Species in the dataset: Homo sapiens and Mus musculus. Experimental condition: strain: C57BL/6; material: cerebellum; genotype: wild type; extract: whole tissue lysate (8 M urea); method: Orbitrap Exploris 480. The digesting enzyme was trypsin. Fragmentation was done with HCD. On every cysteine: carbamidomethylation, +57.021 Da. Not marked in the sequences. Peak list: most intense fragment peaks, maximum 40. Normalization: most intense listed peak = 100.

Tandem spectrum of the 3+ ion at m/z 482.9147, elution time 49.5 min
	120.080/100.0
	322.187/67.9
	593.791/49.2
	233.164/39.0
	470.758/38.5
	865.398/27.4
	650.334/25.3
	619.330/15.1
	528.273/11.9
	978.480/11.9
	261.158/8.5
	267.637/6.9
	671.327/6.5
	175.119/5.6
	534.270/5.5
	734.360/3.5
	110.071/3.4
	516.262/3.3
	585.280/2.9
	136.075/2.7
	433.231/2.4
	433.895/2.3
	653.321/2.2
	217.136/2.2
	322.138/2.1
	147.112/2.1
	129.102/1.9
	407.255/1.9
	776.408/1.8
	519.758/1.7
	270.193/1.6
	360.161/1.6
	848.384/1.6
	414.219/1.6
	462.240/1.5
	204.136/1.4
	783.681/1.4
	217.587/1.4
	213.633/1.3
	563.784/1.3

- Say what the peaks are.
  175.119: y1 +R | 322.187: y2 +F | 534.270: y4 +PD | 267.637: y4 2+ | 671.327: y5 +H | 414.219: y6 2+ +R | 470.758: y7 2+ +L | 528.273: y8 2+ +D | 593.791: y9 2+ +M | 650.334: y10 2+ +L | 433.895: y10 3+ | 261.158: b2 +FL | 776.408: b6 | 516.262: y4-H2O | 653.321: y5-H2O | 462.240: y7-NH3 2+ | 519.758: y8-NH3 2+ | 585.280: y9-NH3 2+ | 233.164: a2 | 270.193: internal LR | 360.161: internal LMD | 110.071: imm H | 120.080: imm F

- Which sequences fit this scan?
  FLMDLRHPDFR
Conf.: secure